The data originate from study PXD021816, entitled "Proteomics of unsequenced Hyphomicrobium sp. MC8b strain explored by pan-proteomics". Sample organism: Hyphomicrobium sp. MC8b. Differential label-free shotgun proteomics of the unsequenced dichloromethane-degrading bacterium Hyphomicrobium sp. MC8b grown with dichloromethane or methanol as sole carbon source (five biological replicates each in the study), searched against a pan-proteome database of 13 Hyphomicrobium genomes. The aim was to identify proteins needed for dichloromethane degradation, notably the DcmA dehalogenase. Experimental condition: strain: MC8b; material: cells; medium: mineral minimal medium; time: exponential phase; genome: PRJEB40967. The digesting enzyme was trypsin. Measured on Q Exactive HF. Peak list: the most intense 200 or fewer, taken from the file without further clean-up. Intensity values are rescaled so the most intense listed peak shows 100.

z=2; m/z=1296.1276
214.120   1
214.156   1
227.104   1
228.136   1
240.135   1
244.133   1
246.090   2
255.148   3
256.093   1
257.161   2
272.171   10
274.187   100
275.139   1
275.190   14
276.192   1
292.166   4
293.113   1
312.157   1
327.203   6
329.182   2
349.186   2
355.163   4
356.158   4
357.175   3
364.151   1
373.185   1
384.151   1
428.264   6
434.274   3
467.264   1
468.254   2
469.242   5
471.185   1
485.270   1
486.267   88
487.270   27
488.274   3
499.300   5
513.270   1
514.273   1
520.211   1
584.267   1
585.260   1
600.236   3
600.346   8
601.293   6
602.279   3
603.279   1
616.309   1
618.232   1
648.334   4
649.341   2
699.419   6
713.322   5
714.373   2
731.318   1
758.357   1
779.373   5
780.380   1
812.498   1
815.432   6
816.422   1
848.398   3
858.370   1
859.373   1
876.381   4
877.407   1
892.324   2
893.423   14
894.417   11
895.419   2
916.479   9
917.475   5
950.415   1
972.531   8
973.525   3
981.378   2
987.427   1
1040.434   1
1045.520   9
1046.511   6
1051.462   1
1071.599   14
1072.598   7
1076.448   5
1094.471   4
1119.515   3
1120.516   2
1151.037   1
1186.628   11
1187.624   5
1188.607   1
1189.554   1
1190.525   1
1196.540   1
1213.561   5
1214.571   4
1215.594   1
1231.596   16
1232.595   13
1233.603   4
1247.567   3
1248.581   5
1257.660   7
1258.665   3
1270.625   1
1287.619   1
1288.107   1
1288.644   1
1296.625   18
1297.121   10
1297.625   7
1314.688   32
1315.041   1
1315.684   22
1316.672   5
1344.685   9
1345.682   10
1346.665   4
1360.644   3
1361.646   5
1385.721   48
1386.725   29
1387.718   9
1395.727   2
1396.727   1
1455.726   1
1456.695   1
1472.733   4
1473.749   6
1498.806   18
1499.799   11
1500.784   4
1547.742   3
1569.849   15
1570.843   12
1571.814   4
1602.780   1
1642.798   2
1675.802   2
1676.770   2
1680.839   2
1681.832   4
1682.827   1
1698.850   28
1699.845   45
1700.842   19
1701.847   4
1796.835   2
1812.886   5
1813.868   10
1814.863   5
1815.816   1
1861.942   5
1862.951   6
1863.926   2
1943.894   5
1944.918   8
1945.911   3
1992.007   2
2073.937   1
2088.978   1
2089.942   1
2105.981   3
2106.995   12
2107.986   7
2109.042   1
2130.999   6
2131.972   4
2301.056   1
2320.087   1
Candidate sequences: {"YKGLGEMNPEQLWETTLDPDVR": 0.99}
Calculated monoisotopic mass: 2590.2374 Da
Backbone bonds with an ion: 15 of 21
Measured neutral mass: 2590.241 Da
Order not fixed by the main ion series: Y1-K2, L4-E6, P9-E10, P19-D20, V21-R22
Peak annotations: y2 274.187, y4 486.267, y14 iso1 1699.845, y14 1698.850, y4 iso1 487.270, y14 iso2 1700.842, y10 1231.596, y2 iso1 275.190, b8 893.423, y10 iso1 1232.595, y11 iso1 1345.682, y8 916.479, y11 1344.685, y9 1045.520, y5 601.293, y7 815.432, y12 iso1 1473.749, y8 iso1 917.475, y15 1812.886, y4-NH3 469.242, b7 779.373, y16 1943.894, b12 iso1 1361.646, y10-H2O 1213.561, y10-H2O iso1 1214.571, y10 iso2 1233.603, y12 1472.733, b8-NH3 876.381, y14 iso3 1701.847, b6 648.334, b2 292.166, y14-NH3 1681.832, int. PEQ 355.163, b12 1360.644, b11 1247.567, y4 iso2 488.274, int. GLGE 357.175, b10 1119.515, b18 2105.981, b10 iso1 1120.516, b3 349.186, y2-NH3 257.161, b6 iso1 649.341, y4-H2O 468.254, b14 1675.802, y6 714.373, int. MN 246.090, y14-H2O 1680.839, y12-NH3 1455.726, precursor-NH3++ 1287.619, b20-NH3 2301.056, b7 iso1 780.380, int. PE 227.104, b18-NH3 2088.978, y5-NH3 584.267, y2 iso2 276.192, b20-NH3++ 1151.037, y14-NH3 iso1 1682.827, int. GLG 228.136, int. PDV 312.157, b2-NH3 275.139